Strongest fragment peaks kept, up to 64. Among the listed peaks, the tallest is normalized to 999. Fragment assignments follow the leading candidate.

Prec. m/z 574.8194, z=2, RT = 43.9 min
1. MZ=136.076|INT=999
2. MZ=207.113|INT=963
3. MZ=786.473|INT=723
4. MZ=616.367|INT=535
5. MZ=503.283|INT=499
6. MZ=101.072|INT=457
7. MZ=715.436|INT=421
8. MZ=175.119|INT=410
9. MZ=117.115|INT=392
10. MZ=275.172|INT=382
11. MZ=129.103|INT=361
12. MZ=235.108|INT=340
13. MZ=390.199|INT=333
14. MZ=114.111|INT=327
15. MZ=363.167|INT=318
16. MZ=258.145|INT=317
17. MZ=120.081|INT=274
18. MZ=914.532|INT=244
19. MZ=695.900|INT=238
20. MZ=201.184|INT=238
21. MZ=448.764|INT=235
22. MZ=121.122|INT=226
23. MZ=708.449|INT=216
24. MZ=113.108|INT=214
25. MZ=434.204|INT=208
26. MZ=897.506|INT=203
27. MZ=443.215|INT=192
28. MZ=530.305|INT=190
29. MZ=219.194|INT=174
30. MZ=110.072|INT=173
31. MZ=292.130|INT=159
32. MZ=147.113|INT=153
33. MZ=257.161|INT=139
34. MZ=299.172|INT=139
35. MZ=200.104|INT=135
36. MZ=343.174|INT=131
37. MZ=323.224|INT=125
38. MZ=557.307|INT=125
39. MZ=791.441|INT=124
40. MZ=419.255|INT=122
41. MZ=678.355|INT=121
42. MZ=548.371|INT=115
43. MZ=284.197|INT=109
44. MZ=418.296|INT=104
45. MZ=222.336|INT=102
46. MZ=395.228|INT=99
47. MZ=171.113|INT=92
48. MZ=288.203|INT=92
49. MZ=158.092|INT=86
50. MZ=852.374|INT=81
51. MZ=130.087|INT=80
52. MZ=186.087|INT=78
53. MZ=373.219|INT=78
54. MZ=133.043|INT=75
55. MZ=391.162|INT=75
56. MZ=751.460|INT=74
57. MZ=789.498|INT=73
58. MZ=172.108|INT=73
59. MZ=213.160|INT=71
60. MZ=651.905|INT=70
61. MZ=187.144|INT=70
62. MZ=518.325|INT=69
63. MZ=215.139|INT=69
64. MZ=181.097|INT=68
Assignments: 147.113: y1 +K, 275.172: y2 +Q, 390.199: y3 +D, 503.283: y4 +L, 616.367: y5 +I, 715.436: y6 +V, 786.473: y7 +A, 914.532: y8 +Q, 235.108: b2 +AY, 363.167: b3 +Q, 434.204: b4 +A, 129.103: y1-H2O, 130.087: y1-NH3, 257.161: y2-H2O, 258.145: y2-NH3, 897.506: y8-NH3, 448.764: y8-H2O++, 207.113: a2, 171.113: internal AV, 172.108: internal QA-CO, 200.104: internal QA, 213.160: internal VI, 284.197: internal AVI, 292.130: internal YQ, 299.172: internal QAV, 101.072: immonium Q, 136.076: immonium Y
Rank 1: AYQAVILDQK
Reliability: 0.99
Elemental formula: C52H85N13O16 | Calculated monoisotopic mass: 1147.6237 Da | Mass error: +0.5 ppm | Cleavages seen: 8 of 9 | Species: Homo sapiens | Stretches of unproven order: A1-Y2

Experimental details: The sample was sourced from Homo sapiens. The sample: material: kidney tissue; method: LC-MS/MS, Q Exactive HF. The data were collected using HCD fragmentation.